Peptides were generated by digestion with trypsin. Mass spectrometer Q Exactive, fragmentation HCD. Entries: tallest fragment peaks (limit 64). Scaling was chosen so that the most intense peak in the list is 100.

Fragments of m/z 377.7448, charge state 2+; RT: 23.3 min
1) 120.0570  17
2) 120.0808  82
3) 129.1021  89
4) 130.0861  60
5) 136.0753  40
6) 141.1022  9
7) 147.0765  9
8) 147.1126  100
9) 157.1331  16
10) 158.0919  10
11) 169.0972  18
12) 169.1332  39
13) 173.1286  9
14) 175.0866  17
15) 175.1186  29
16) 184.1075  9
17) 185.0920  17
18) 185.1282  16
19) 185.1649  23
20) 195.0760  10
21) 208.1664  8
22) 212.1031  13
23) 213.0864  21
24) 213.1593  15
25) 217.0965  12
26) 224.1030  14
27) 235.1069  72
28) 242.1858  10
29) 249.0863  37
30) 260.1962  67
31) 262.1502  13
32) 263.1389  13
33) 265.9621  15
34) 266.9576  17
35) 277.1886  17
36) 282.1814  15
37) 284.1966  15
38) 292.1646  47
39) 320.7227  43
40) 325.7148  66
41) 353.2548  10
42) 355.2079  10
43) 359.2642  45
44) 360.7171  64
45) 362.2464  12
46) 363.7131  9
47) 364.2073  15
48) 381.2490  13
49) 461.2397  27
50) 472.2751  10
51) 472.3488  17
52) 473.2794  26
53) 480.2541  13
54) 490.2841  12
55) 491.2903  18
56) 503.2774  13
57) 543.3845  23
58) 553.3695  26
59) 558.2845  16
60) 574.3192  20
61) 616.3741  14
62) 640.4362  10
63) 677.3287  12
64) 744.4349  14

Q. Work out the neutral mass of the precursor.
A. Take the m/z, subtract 1.00728, multiply what remains by 2, and you get 753.475 Da.

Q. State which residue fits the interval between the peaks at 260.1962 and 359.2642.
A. Gap: 99.0680 | Match: valine (V) | Residue mass: 99.0684

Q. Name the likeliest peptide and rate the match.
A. NPAIVLK
ID confidence: very high
Alternative assignments: n/a

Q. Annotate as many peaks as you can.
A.
mz,ion
129.1021,y_1-H2O
130.0861,y_1-NH3
147.1126,y_1
184.1075,a_2
195.0760,b_2-NH3
212.1031,b_2
242.1858,y_2-H2O
260.1962,y_2
282.1814,int. PAI
284.1966,int. AIV
320.7227,y_6²⁺
359.2642,y_3
381.2490,int. PAIV
472.3488,y_4
543.3845,y_5
640.4362,y_6

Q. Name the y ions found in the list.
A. y1, y2, y3, y4, y5 and y6.